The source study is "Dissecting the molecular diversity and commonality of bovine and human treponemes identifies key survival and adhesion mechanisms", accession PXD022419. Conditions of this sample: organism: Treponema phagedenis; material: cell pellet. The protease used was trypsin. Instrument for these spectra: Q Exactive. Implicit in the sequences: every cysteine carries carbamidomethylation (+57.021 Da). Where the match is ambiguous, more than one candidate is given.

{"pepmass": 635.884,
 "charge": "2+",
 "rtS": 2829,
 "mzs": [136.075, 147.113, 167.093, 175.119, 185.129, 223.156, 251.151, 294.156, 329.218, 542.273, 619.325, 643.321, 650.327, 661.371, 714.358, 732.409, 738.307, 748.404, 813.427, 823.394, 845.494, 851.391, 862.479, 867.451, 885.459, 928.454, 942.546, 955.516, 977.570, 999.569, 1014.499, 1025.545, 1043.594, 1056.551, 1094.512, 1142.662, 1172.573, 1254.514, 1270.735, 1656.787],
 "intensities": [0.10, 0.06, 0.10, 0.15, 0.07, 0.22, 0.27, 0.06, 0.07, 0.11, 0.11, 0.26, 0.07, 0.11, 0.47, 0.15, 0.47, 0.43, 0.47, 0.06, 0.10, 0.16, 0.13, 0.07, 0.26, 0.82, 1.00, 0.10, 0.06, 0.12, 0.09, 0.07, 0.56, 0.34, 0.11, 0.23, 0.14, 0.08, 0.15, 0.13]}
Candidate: KVTPLLIEMAR
Chance of being right: 99%
Not ruled out: none found
Modified residues: none; Calculated mass: 1269.7479 Da; Backbone bonds with an ion: 7 of 10; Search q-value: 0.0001; From protein: DNA polymerase III subunit alpha (dnaE, A0A0B7GS92); Position in protein: 184-194
Fragment assignments: 175.12 y1, 619.33 y5, 732.41 y6, 845.49 y7, 942.55 y8, 1043.59 y9, 1142.66 y10, 329.22 b3
Looks chimeric with: HLGEEGDIKDVATGYFR (3+), giving 251.15 b2, 542.27 y4, 643.32 y5, 714.36 y6, 738.31 b7, 813.43 y7, 851.39 b8, 928.45 y8, 1056.55 y9, 1094.51 b10, 1656.79 y15